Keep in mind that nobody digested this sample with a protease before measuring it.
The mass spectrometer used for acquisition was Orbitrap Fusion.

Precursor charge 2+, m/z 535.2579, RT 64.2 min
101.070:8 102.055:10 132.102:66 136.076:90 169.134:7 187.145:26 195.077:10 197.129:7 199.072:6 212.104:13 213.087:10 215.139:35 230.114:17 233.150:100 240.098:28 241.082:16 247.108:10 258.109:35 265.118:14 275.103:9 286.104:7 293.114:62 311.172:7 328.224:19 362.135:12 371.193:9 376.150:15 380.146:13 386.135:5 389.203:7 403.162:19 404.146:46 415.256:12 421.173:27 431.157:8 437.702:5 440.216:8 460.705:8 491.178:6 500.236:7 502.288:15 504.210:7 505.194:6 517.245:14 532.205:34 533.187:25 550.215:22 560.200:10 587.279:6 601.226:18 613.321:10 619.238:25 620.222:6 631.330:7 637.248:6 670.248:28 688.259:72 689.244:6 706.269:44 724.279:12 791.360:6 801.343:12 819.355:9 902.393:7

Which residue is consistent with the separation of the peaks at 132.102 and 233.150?
gap=101.048; residue=threonine (T); residue mass=101.048

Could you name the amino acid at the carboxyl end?
Leucine or isoleucine, i.e. L/I.

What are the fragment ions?
132.102 y1 +L | 233.150 y2 +T | 258.109 b2 +QE | 421.173 b3 +Y | 550.215 b4 +E | 637.248 b5 +S | 724.279 b6 +S | 215.139 y2-H2O | 328.224 y3-H2O | 415.256 y4-H2O | 502.288 y5-H2O | 631.330 y6-H2O | 240.098 b2-H2O | 241.082 b2-NH3 | 403.162 b3-H2O | 404.146 b3-NH3 | 532.205 b4-H2O | 533.187 b4-NH3 | 619.238 b5-H2O | 620.222 b5-NH3 | 706.269 b6-H2O | 819.355 b7-H2O | 101.070 a1 | 230.114 a2 | 265.118 internal EY-CO | 275.103 internal EY-H2O | 293.114 internal EY | 362.135 internal YES-H2O | 380.146 internal YES | 389.203 internal SSLT | 102.055 immonium E | 136.076 immonium Y

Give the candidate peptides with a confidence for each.
QEYESSLTL (secure, 99%)

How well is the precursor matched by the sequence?
Error +3.5 ppm vs. calculated m/z 535.2560.

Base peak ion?
For m/z 233.150, the assignment is y2: the last 2 residues (TL), charge 1+.

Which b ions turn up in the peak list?
b2, b3, b4, b5 and b6.

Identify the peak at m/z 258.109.
The annotation at m/z 258.109 is b2, which stands for the first 2 residues (QE), charge 1+.